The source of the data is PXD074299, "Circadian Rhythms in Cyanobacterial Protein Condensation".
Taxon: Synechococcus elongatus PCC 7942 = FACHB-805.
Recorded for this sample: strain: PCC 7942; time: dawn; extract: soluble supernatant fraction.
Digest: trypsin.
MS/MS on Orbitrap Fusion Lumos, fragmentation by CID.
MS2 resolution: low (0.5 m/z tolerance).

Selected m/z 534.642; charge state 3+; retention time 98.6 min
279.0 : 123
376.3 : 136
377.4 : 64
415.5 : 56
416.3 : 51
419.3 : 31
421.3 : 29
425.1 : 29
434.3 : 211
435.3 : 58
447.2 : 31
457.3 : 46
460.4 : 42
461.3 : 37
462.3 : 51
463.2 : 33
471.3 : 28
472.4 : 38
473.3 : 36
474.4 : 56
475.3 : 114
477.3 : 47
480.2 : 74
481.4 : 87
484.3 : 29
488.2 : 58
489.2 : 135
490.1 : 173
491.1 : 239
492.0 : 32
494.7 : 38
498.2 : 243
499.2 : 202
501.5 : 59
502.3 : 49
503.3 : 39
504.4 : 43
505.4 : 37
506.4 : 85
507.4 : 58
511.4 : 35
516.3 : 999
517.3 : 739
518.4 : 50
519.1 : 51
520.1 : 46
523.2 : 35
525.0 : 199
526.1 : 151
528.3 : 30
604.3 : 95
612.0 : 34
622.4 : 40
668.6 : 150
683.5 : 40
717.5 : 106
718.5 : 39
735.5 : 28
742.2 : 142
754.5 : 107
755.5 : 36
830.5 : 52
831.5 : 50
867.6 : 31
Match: [TMT6plex]-LPGGEALINQLFT (0.90)
Monoisotopic mass: 1600.9027 Da
Share of listed intensity explained: 18%
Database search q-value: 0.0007
Source protein: PIN domain-containing protein (Synpcc7942_2147, Q31L92)
Position in protein: 124-136
Measured neutral mass: 1600.904 Da
Assignments:
279.0 : 123 (none)
376.3 : 136 (none)
377.4 : 64 (none)
415.5 : 56 (none)
416.3 : 51 (none)
419.3 : 31 (none)
421.3 : 29 (none)
425.1 : 29 (none)
434.3 : 211 (b7++)
435.3 : 58 (none)
447.2 : 31 (none)
457.3 : 46 (none)
460.4 : 42 (none)
461.3 : 37 (none)
462.3 : 51 (none)
463.2 : 33 (none)
471.3 : 28 (none)
472.4 : 38 (none)
473.3 : 36 (none)
474.4 : 56 (none)
475.3 : 114 (none)
477.3 : 47 (none)
480.2 : 74 (none)
481.4 : 87 (none)
484.3 : 29 (none)
488.2 : 58 (none)
489.2 : 135 (none)
490.1 : 173 (none)
491.1 : 239 (b8++)
492.0 : 32 (none)
494.7 : 38 (none)
498.2 : 243 (none)
499.2 : 202 (none)
501.5 : 59 (none)
502.3 : 49 (none)
503.3 : 39 (none)
504.4 : 43 (none)
505.4 : 37 (none)
506.4 : 85 (none)
507.4 : 58 (none)
511.4 : 35 (none)
516.3 : 999 (none)
517.3 : 739 (none)
518.4 : 50 (none)
519.1 : 51 (none)
520.1 : 46 (none)
523.2 : 35 (none)
525.0 : 199 (none)
526.1 : 151 (none)
528.3 : 30 (none)
604.3 : 95 (y5-H2O)
612.0 : 34 (none)
622.4 : 40 (y5)
668.6 : 150 (b11++)
683.5 : 40 (b5)
717.5 : 106 (none)
718.5 : 39 (none)
735.5 : 28 (y6)
742.2 : 142 (b12++)
754.5 : 107 (b6)
755.5 : 36 (b6 13C)
830.5 : 52 (none)
831.5 : 50 (none)
867.6 : 31 (b7)